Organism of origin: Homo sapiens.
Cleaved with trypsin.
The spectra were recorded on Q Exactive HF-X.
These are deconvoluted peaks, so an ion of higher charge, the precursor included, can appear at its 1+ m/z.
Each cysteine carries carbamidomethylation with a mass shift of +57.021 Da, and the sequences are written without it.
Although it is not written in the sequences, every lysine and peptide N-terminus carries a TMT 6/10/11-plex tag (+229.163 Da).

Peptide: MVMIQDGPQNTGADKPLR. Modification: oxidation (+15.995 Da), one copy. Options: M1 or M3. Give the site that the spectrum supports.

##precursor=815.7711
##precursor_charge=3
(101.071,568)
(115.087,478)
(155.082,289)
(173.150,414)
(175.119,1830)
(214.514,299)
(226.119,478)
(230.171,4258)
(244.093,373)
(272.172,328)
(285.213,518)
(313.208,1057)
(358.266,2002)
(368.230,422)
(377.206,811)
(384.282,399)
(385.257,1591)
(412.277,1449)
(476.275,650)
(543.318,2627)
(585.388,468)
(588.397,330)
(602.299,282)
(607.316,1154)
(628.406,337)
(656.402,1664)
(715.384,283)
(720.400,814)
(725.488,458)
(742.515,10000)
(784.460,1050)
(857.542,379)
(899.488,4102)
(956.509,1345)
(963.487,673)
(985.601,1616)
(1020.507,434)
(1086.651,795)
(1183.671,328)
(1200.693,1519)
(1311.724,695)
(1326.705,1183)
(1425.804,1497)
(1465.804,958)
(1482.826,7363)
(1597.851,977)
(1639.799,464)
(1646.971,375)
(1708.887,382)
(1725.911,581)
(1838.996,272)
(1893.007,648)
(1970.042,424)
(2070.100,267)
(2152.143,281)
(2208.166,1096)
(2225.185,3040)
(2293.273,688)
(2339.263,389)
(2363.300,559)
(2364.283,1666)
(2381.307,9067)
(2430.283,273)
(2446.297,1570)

Site: M1. Peptide: M[Oxidation]VMIQDGPQNTGADKPLR. b1 at 377.206, b2 at 476.275 and y16 at 1970.042: consistent with M1, not with M3.

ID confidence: 0.99
Peak labels: 742.515 (y4), 1482.826 (y12), 230.171 (intact tag), 899.488 (b6-CH4SO), 543.318 (b3-CH4SO), 175.119 (y1), 656.402 (b4-CH4SO), 985.601 (y7), 385.257 (y3), 1200.693 (y9), 1425.804 (y11), 412.277 (b2-CH4SO), 956.509 (b7-CH4SO), 607.316 (b3), 784.460 (b5-CH4SO), 1597.851 (y13), 1465.804 (y12-NH3), 720.400 (b4), 377.206 (b1), 1086.651 (y8), 1311.724 (y10-NH3), 963.487 (b6), 476.275 (b2), 1725.911 (y14), 101.071 (imm Q), 226.119 (internal-PQ), 1639.799 (b14-CH4SO), 725.488 (y4-NH3), 1020.507 (b7), 1970.042 (y16), 368.230 (y3-NH3), 1708.887 (y14-NH3), 857.542 (y5), 244.093 (internal-QD), 1183.671 (y9-NH3), 155.082 (internal-GP), 1838.996 (y15)